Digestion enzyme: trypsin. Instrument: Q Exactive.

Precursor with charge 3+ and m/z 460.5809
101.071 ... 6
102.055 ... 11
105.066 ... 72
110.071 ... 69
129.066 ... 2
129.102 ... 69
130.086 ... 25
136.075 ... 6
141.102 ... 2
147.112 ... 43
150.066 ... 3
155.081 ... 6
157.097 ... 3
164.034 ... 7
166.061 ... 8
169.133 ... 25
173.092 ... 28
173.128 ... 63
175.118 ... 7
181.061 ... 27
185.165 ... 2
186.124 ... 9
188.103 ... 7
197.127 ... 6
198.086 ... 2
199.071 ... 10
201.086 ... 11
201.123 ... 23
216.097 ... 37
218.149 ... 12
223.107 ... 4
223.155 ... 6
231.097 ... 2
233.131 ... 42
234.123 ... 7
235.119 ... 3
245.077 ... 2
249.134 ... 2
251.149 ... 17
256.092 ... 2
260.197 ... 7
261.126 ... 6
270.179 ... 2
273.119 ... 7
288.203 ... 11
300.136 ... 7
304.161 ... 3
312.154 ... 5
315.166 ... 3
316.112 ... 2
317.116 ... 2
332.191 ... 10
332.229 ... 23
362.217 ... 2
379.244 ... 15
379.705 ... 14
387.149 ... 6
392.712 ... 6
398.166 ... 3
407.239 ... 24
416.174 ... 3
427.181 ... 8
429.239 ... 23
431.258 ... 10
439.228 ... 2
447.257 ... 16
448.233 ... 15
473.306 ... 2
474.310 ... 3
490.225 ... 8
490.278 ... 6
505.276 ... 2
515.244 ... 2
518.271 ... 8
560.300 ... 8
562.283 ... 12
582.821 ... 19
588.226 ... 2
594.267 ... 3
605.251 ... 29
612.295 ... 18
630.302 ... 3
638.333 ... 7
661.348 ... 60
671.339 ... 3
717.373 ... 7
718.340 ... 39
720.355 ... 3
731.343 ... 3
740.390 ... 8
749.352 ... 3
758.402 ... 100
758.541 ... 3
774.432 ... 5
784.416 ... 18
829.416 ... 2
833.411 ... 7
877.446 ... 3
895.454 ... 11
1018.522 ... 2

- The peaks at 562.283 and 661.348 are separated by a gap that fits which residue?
  They sit 99.065 apart, and that matches valine (V) (residue mass 99.068).

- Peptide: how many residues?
  Number of residues: 13.

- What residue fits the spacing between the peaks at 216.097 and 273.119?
  That is a gap of 57.022, so it matches glycine (G) (residue mass 57.021).

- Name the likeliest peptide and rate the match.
  SQGVIHPVDDGKK
Assignment confidence: 99%

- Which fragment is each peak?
  147.112	y1 +K
332.229	y3 +GK
447.257	y4 +D
562.283	y5 +D
661.348	y6 +V
758.402	y7 +P
379.705	y7^2
895.454	y8 +H
448.233	y8^2
582.821	y11^2 +GVI
216.097	b2 +SQ
273.119	b3 +G
129.102	y1-18
130.086	y1-17
740.390	y7-18
877.446	y8-18
439.228	y8-18^2
638.333	y12-17^2
198.086	b2-18
199.071	b2-17
256.092	b3-17
188.103	a2
270.179	int GVI
312.154	int PVD
387.149	int VDDG
407.239	int GVIH
416.174	int DDGK
427.181	int PVDD
612.295	int PVDDGK
101.071	Q immonium
110.071	H immonium
Probably co-isolated: M(+15.99)ITEVNAK (2+), giving y2 218.149, b2 261.126, y3 332.191, y4 431.258, y5 560.300, y7 774.432